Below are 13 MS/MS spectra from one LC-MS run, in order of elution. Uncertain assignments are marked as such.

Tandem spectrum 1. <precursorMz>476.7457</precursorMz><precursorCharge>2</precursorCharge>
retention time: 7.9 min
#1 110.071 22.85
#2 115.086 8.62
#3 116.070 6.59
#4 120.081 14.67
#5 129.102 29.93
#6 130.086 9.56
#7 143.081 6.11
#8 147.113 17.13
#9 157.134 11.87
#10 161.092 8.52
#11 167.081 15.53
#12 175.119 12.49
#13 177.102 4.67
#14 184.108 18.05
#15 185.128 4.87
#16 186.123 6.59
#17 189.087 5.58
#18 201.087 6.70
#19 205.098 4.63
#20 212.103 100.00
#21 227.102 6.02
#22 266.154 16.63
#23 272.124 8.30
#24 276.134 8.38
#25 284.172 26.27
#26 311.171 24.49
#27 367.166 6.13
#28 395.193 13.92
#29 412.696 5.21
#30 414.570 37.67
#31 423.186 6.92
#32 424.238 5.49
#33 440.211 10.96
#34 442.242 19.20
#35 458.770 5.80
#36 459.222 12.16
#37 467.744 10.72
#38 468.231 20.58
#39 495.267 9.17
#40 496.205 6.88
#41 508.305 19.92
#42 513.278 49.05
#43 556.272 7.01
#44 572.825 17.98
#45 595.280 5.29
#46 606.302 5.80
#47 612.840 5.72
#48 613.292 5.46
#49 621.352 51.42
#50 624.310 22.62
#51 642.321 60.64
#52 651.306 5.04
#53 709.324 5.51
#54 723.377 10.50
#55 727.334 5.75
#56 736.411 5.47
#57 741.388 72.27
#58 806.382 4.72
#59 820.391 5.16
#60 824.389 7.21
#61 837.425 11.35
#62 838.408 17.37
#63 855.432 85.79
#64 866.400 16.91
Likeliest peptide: PNVEAGTHK (99%)
Calculated monoisotopic mass: 951.4774 Da | Error: -0.6 ppm | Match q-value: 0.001 | From protein: Diaminopimelate decarboxylase (lysA, B2UQ22) | Termini: one end was not made by the enzyme
Fragment annotation:
* 110.071 = imm(H)
* 129.102 = y1-18
* 130.086 = y1-17
* 147.113 = y1
* 184.108 = a2
* 201.087 = internal EA
* 212.103 = b2
* 284.172 = y2
* 311.171 = b3
* 423.186 = b4-17
* 440.211 = b4
* 442.242 = y4
* 467.744 = precursor-18^2
* 468.231 = precursor-17^2
* 495.267 = y5-18
* 513.278 = y5
* 624.310 = y6-18
* 642.321 = y6
* 651.306 = b7-18
* 723.377 = y7-18
* 741.388 = y7
* 806.382 = b8
* 837.425 = y8-18
* 838.408 = y8-17
* 855.432 = y8

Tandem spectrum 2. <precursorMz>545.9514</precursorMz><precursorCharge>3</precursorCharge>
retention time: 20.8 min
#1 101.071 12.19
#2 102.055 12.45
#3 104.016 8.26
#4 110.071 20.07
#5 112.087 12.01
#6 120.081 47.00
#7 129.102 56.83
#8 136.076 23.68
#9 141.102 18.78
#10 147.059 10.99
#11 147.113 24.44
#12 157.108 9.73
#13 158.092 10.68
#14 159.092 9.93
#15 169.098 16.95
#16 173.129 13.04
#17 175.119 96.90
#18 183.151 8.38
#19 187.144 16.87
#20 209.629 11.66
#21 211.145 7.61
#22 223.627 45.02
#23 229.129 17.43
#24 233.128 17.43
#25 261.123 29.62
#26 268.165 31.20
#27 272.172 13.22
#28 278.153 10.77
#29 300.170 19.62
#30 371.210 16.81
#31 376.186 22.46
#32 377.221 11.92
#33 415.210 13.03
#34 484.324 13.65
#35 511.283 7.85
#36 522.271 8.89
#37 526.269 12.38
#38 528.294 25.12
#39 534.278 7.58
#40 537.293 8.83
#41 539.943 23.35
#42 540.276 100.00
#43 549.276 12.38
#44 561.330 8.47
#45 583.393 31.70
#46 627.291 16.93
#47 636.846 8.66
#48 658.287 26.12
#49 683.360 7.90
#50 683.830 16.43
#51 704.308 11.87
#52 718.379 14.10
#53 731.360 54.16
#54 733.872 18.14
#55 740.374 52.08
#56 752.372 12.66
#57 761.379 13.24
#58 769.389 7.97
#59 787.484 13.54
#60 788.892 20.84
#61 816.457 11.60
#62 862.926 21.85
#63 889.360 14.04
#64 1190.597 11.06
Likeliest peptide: RLITVFGC(+71.04)GGDRDR (75%)
Fragment annotation:
* 112.087 = imm(R-17)
* 120.081 = imm(F)
* 157.108 = y1-18
* 158.092 = y1-17
* 175.119 = y1
* 223.627 = y3^2
* 484.324 = b4
* 539.943 = precursor-18^3
* 540.276 = precursor-17^3
* 583.393 = b5
* 627.291 = y11^2
* 658.287 = y6-17
* 683.830 = y12^2
* 731.360 = b13^2
* 740.374 = y13^2
* 787.484 = b7
* 889.360 = y8-17
* 1190.597 = b11

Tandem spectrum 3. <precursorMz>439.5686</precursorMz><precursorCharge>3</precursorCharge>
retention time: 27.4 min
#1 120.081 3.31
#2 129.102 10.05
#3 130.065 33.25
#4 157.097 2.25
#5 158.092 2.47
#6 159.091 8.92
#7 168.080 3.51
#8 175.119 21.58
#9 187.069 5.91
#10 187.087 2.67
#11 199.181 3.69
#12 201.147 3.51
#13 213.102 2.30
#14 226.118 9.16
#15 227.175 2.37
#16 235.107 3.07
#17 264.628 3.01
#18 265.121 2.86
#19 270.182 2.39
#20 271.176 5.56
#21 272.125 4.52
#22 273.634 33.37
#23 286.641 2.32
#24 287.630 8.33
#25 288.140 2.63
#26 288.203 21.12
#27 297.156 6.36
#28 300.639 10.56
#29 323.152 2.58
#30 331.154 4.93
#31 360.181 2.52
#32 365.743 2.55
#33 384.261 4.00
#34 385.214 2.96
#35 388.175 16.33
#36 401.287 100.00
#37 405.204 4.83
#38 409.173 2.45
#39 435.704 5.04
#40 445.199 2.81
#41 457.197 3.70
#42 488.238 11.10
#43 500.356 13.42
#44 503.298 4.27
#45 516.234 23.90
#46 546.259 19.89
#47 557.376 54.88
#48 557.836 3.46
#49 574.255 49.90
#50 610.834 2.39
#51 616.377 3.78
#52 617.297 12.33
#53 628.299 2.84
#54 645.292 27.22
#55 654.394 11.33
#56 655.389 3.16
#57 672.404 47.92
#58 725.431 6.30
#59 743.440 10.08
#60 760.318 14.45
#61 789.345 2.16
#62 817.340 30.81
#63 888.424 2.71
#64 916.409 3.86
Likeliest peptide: RC(+71.04)GWADGVLLR (75%)
Fragment annotation:
* 129.102 = internal GV-28
* 157.097 = internal GV
* 158.092 = y1-17
* 159.091 = imm(W)
* 175.119 = y1
* 199.181 = internal LL-28
* 201.147 = y3^2
* 227.175 = internal LL
* 270.182 = internal GVL
* 271.176 = y2-17
* 272.125 = internal DGV
* 287.630 = b4^2
* 288.203 = y2
* 323.152 = b5^2
* 331.154 = b2
* 360.181 = a3
* 384.261 = y3-17
* 388.175 = b3
* 401.287 = y3
* 409.173 = b7^2
* 500.356 = y4
* 546.259 = a4
* 557.376 = y5
* 574.255 = b4
* 617.297 = a5
* 645.292 = b5
* 654.394 = y6-18
* 672.404 = y6
* 725.431 = y7-18
* 743.440 = y7
* 760.318 = b6
* 789.345 = a7
* 817.340 = b7
* 916.409 = b8

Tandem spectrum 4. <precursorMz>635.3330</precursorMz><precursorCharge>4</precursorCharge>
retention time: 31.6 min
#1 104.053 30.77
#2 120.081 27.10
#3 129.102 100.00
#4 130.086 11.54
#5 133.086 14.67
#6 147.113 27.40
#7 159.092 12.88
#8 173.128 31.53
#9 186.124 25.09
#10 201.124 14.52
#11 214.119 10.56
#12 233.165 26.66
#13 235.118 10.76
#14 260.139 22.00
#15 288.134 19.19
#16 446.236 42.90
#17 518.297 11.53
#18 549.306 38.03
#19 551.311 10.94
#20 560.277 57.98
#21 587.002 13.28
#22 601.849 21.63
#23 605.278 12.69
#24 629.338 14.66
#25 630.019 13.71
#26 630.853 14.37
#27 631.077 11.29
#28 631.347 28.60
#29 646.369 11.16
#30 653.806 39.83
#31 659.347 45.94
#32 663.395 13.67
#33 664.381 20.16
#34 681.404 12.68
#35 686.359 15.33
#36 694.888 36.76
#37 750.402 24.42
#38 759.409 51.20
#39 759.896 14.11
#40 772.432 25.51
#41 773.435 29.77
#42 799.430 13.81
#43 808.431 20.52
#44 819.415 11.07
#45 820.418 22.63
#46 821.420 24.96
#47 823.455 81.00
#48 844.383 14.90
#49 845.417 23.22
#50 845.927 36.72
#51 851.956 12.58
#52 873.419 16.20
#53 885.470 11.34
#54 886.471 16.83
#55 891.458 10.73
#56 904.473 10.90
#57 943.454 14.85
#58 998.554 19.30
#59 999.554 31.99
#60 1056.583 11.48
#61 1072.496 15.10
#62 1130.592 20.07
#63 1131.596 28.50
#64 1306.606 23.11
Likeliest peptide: QLRPVSIANGT(-18.01)IPHEVYSEFGGGK (35%)
Fragment annotation:
* 120.081 = imm(F)
* 129.102 = y1-18
* 130.086 = y1-17
* 147.113 = y1
* 186.124 = y2-18
* 551.311 = b11-18^2
* 605.278 = y11^2
* 631.077 = precursor-17^4
* 653.806 = y12^2
* 663.395 = b6-18
* 664.381 = b6-17
* 681.404 = b6
* 844.383 = y8
* 943.454 = y9
* 1072.496 = y10
* 1306.606 = y12

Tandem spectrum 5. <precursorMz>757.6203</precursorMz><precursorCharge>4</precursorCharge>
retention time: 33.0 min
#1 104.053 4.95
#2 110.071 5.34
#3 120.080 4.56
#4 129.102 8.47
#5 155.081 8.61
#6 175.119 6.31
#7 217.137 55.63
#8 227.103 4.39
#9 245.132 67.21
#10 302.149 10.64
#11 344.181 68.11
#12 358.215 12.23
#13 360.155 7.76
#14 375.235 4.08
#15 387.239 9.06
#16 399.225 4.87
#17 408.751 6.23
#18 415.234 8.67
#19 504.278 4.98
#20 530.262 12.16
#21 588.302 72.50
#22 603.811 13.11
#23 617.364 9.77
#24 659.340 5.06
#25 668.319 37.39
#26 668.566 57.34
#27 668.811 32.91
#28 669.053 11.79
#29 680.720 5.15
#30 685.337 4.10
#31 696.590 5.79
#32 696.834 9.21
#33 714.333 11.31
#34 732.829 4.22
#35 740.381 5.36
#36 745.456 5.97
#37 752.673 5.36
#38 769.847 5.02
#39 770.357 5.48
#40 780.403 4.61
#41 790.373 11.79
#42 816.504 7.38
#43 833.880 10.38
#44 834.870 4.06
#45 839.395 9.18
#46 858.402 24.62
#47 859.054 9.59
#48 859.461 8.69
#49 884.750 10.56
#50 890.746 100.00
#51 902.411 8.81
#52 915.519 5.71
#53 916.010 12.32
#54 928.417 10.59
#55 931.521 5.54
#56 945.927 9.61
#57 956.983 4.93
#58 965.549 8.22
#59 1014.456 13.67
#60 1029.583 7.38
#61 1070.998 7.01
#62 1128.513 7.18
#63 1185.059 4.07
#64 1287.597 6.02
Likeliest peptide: MLLPGFIDIHSHGAGGCDTC(+71.04)DAKLESLR (75%)
Fragment annotation:
* 104.053 = imm(M)
* 110.071 = imm(H)
* 120.080 = imm(F)
* 155.081 = internal PG
* 175.119 = y1
* 217.137 = a2
* 245.132 = b2
* 302.149 = internal PGF
* 358.215 = b3
* 375.235 = y3
* 408.751 = y7^2
* 415.234 = internal LPGF
* 504.278 = y4
* 530.262 = internal PGFID
* 603.811 = y10^2
* 617.364 = y5
* 668.319 = y25^4
* 668.566 = y25^4 isotope
* 668.811 = y25^4 2nd isotope
* 696.590 = y26^4
* 714.333 = y20^3
* 732.829 = y13-17^2
* 745.456 = y6
* 752.673 = y21^3
* 769.847 = y14^2
* 790.373 = y22^3
* 833.880 = y16^2
* 839.395 = y23^3
* 858.402 = y24^3
* 890.746 = y25^3
* 902.411 = y17^2
* 931.521 = y8
* 945.927 = y18^2
* 1014.456 = y19^2
* 1070.998 = y20^2
* 1128.513 = y21^2
* 1185.059 = y22^2

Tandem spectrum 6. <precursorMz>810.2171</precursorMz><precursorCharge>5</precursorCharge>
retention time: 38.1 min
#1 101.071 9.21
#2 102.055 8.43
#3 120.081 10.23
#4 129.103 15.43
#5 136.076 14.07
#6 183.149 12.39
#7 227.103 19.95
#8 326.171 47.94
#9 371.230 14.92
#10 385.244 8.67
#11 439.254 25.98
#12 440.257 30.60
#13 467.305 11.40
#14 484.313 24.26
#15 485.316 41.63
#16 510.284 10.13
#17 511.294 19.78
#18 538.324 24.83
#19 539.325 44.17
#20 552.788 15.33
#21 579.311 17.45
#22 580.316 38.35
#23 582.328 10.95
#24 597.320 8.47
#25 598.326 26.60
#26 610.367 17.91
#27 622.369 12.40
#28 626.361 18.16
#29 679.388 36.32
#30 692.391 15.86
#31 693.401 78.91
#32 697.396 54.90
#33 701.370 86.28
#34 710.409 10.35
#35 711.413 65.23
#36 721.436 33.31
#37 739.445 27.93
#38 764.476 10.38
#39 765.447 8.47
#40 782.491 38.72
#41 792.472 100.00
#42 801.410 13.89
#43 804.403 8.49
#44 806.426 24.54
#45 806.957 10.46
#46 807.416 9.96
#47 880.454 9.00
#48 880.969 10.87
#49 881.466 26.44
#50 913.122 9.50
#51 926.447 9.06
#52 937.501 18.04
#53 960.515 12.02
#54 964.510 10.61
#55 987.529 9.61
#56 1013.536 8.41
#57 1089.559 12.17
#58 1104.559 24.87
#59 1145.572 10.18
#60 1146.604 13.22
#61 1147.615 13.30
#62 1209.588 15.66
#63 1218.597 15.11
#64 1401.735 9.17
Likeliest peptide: ETSLSPEHLIYPVFVHEGTGNQPIPSLPGC(+71.04)TRWSVK (35%)
Fragment annotation:
* 101.071 = imm(Q)
* 102.055 = a1
* 120.081 = imm(F)
* 129.103 = y1-18
* 136.076 = imm(Y)
* 552.788 = y9^2
* 701.370 = y12^2
* 807.416 = b14^2
* 1089.559 = b10-18
* 1104.559 = y9
* 1145.572 = b21-18^2
* 1209.588 = b22-18^2
* 1218.597 = b22^2
* 1401.735 = y12

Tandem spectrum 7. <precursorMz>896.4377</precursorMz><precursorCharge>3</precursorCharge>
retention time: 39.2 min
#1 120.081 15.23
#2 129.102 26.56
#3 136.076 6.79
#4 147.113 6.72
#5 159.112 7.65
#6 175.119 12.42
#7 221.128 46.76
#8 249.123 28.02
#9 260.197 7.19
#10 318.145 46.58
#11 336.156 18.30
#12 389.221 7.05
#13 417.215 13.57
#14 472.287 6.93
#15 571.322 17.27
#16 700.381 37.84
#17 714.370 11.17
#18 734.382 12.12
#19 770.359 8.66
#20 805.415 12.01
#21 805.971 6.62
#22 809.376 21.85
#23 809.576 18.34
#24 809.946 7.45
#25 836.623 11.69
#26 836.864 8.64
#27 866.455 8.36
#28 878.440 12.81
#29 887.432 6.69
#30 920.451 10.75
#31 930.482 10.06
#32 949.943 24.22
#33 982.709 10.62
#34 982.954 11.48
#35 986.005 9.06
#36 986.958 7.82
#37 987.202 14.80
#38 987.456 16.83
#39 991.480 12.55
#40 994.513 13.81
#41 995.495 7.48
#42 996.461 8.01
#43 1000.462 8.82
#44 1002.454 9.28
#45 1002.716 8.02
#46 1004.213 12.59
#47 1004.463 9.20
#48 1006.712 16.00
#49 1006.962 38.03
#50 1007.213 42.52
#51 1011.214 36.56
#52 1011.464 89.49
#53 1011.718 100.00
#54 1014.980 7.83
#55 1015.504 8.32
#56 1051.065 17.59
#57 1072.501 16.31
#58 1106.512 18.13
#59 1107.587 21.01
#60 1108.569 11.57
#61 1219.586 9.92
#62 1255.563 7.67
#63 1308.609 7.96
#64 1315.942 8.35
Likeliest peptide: SYAESQDGKAFAVLIDADAYPDIAR selected as M+1 (90%)
Calculated monoisotopic mass: 2685.2922 Da | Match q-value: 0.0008 | From protein: Thioredoxin domain (Amuc_1967, B2UNR4)
Fragment annotation:
* 120.081 = imm(F)
* 136.076 = imm(Y)
* 175.119 = y1
* 571.322 = y5
* 734.382 = y6
* 805.415 = y7
* 920.451 = y8
* 991.480 = y9
* 1106.512 = y10
* 1219.586 = y11
* 1255.563 = b12

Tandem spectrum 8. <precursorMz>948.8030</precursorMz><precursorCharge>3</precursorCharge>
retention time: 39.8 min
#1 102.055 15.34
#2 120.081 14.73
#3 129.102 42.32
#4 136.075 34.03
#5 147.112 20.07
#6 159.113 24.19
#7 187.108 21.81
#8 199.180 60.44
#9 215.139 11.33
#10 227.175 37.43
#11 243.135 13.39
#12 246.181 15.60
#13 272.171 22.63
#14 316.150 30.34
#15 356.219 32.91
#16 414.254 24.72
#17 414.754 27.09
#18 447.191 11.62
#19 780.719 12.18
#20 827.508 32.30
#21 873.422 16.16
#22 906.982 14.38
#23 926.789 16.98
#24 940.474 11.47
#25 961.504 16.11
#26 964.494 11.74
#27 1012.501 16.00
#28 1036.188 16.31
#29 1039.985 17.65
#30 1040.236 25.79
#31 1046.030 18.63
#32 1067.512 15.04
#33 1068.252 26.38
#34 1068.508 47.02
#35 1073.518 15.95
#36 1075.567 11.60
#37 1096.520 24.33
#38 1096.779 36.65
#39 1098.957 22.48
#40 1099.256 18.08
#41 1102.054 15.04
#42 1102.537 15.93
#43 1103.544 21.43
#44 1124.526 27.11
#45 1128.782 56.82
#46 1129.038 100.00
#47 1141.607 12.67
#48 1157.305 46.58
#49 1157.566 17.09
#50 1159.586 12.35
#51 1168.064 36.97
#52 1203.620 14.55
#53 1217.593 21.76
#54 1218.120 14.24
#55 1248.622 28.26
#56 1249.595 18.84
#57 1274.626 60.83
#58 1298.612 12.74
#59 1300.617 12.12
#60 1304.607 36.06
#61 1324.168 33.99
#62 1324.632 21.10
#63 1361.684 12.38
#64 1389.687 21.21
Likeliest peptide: ILYDHGIYTDGLYADTAAEMRDLVK selected as M+1 (85%)
Calculated monoisotopic mass: 2842.3847 Da | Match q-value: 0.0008 | From protein: Amidohydrolase (Amuc_1688, B2UM62)
Fragment annotation:
* 102.055 = imm(E)
* 129.102 = y1-18
* 136.075 = imm(Y)
* 147.112 = y1
* 199.180 = a2
* 227.175 = b2
* 246.181 = y2
* 961.504 = y8
* 1248.622 = y11

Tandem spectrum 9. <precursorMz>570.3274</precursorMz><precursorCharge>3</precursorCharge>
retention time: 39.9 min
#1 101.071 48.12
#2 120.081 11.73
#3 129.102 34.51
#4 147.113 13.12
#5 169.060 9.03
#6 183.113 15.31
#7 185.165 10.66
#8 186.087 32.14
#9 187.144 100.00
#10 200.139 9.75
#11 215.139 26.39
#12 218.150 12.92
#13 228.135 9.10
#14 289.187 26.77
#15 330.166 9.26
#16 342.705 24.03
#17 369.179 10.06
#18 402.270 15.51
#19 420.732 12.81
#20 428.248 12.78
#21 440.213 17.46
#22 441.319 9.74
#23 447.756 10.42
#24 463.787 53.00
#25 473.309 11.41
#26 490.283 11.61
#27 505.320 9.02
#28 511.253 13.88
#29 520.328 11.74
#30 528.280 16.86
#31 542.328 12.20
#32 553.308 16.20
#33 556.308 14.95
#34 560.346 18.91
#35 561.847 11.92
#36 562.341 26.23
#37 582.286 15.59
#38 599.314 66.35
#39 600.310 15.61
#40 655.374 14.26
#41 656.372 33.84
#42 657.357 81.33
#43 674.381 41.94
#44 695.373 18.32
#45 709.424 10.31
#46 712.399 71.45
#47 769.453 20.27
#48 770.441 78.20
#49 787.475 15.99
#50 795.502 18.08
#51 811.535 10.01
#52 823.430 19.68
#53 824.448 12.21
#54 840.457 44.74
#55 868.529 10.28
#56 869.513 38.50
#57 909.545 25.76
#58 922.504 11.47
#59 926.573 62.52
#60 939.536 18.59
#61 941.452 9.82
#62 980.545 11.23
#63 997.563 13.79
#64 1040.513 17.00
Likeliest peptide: ANVKDALQVLN(-17.03)SALAAK (50%)
Fragment annotation:
* 101.071 = imm(Q)
* 129.102 = y1-18
* 147.113 = y1
* 169.060 = b2-17
* 186.087 = b2
* 200.139 = y2-18
* 218.150 = y2
* 228.135 = internal QV
* 289.187 = y3
* 369.179 = internal LN(-17.03)SA
* 402.270 = y4
* 420.732 = b8^2
* 428.248 = internal KDAL
* 473.309 = y5
* 490.283 = y10-18^2
* 511.253 = b5-17
* 528.280 = b5
* 542.328 = y6-18
* 560.346 = y6
* 582.286 = b6-17
* 599.314 = b6
* 657.357 = y7
* 695.373 = b7-17
* 712.399 = b7
* 770.441 = y8
* 823.430 = b8-17
* 840.457 = b8
* 869.513 = y9
* 922.504 = b9-17
* 939.536 = b9
* 980.545 = y10-17
* 997.563 = y10

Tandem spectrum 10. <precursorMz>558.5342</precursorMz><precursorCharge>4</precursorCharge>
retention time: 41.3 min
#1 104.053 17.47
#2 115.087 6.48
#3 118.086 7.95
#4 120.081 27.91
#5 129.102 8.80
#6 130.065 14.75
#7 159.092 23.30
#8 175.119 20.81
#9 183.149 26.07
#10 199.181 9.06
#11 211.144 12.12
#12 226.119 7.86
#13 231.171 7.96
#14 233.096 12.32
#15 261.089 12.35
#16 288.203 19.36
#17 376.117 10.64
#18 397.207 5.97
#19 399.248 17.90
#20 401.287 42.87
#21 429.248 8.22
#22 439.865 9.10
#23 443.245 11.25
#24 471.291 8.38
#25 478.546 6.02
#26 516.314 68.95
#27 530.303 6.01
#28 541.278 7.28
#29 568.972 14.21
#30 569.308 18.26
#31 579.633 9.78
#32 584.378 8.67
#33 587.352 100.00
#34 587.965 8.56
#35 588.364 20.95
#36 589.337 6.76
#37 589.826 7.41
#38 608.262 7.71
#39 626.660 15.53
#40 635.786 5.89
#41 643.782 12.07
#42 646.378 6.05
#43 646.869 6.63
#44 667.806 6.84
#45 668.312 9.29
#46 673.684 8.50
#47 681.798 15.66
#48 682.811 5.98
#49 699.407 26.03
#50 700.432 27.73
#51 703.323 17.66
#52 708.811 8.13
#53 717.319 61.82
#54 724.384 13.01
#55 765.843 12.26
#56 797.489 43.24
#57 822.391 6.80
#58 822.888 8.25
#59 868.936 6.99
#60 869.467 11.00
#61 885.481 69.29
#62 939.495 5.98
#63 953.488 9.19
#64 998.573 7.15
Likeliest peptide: MEDWKHYPQFAPLADLIR selected as M+1 (99%)
Calculated monoisotopic mass: 2229.1041 Da | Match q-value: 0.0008 | From protein: Phosphoesterase RecJ domain protein (Amuc_0750, B2UQ51)
Fragment annotation:
* 104.053 = imm(M)
* 120.081 = imm(F)
* 159.092 = imm(W)
* 175.119 = y1
* 183.149 = internal PL-28
* 211.144 = internal PL
* 226.119 = internal PQ
* 233.096 = a2
* 261.089 = b2
* 288.203 = y2
* 376.117 = b3
* 397.207 = internal PLAD
* 399.248 = y7^2
* 401.287 = y3
* 429.248 = internal FAPL
* 478.546 = b11^3
* 516.314 = y4
* 541.278 = internal PQFAP
* 587.352 = y5
* 608.262 = b9^2
* 681.798 = b10^2
* 700.432 = y6
* 708.811 = b11-17^2
* 717.319 = b11^2
* 765.843 = b12^2
* 797.489 = y7
* 822.391 = b13^2
* 822.888 = b13^2 isotope
* 998.573 = y9-17

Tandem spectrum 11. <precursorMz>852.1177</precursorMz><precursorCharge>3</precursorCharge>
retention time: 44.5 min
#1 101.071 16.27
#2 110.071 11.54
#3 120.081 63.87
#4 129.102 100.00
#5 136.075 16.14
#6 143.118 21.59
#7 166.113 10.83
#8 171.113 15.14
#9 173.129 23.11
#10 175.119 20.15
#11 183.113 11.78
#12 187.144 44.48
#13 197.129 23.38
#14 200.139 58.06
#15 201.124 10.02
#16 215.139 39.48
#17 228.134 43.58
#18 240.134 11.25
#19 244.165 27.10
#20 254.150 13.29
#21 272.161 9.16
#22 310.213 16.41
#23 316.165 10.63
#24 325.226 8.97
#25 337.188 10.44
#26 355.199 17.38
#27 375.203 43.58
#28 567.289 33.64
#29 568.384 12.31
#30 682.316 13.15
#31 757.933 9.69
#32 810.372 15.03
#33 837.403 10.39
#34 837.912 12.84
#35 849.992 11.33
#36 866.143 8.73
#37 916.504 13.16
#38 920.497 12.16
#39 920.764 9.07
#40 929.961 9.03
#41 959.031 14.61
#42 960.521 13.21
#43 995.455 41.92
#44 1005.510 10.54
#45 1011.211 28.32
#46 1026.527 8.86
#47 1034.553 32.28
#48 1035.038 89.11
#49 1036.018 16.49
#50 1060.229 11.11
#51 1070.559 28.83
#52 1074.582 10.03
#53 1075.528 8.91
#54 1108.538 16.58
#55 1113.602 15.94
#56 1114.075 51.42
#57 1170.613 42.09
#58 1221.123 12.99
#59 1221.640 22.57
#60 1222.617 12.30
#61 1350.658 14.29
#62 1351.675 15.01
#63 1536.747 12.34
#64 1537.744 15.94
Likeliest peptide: no confident match

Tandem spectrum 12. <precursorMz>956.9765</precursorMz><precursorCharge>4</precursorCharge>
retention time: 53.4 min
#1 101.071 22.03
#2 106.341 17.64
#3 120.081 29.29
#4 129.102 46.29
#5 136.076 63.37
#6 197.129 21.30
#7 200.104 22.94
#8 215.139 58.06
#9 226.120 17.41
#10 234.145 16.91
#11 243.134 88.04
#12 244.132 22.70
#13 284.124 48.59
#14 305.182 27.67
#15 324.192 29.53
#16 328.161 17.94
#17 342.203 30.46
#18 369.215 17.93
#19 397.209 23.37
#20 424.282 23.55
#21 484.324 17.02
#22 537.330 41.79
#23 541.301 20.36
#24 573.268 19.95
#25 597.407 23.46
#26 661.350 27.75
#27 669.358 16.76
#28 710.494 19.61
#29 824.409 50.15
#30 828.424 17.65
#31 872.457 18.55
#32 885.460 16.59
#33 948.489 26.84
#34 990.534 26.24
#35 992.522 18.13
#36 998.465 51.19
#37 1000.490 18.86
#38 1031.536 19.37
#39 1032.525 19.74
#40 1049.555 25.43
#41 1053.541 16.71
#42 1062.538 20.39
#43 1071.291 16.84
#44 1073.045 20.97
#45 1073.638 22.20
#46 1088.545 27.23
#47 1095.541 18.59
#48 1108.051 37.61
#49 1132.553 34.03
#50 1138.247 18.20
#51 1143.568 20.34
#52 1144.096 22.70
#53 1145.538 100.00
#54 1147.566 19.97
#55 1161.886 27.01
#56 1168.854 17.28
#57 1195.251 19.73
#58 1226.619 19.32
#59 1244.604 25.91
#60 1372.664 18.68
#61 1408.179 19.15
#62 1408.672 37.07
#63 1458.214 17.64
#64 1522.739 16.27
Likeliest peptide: ELVAQQLEVAEYYLTKMKDADAAVFC(+71.04)YQEVASK (40%)
Fragment annotation:
* 101.071 = imm(Q)
* 120.081 = imm(F)
* 129.102 = y1-18
* 136.076 = imm(Y)
* 200.104 = internal AQ
* 215.139 = a2
* 234.145 = y2
* 243.134 = b2
* 244.132 = internal KD
* 305.182 = y3
* 324.192 = b3-18
* 328.161 = internal AQQ
* 342.203 = b3
* 541.301 = b5
* 573.268 = y9^2
* 661.350 = y6
* 669.358 = b6
* 824.409 = y7
* 992.522 = b9-18
* 998.465 = y8
* 1088.545 = y19^2
* 1095.541 = y28^3
* 1145.538 = y9
* 1161.886 = y30^3
* 1226.619 = y21^2
* 1244.604 = y10
* 1372.664 = y23^2
* 1408.179 = y24^2
* 1408.672 = y24^2 isotope

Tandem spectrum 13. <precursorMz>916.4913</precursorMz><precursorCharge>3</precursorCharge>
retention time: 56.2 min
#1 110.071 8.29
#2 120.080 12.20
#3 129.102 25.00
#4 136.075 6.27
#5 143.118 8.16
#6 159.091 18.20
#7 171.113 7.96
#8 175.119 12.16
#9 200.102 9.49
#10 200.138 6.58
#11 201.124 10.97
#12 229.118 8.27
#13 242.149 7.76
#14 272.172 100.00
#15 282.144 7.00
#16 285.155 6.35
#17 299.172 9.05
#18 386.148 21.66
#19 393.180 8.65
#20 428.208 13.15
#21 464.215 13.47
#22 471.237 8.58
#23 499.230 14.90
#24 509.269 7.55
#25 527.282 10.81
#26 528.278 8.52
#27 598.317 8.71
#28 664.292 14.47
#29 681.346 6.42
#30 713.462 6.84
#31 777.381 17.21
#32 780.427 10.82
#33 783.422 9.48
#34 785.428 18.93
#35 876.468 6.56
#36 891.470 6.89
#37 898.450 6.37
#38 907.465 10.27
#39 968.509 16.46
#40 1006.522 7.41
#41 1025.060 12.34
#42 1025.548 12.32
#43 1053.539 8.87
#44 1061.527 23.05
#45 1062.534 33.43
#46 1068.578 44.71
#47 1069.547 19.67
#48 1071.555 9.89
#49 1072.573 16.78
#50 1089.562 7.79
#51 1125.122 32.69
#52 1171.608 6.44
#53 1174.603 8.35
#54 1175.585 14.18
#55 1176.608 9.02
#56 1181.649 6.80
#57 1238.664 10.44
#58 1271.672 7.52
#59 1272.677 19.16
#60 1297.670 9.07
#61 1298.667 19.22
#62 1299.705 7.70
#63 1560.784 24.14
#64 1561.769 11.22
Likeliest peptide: (+26.02)-MNNLLSIEQLTGDEIRDLLALGHR (35%)
Fragment annotation:
* 110.071 = imm(H)
* 175.119 = y1
* 242.149 = internal ALG
* 386.148 = b3
* 471.237 = a4
* 499.230 = b4
* 681.346 = b6-18
* 783.422 = y14^2
* 968.509 = y17^2
* 1025.060 = y18^2
* 1068.578 = y19^2
* 1069.547 = b9
* 1089.562 = b19-17^2
* 1125.122 = y20^2
* 1181.649 = y21^2
* 1238.664 = y22^2

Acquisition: The sample derives from Akkermansia muciniphila ATCC BAA-835. Conditions of this sample: strain: MucT (ATCC BAA-835); material: cells; medium: basal medium; treatment: vehicle control; time: 12 h. Proteins were subjected to digestion with trypsin. The measurements used Orbitrap Exploris 480 as the mass spectrometer and HCD for fragmentation.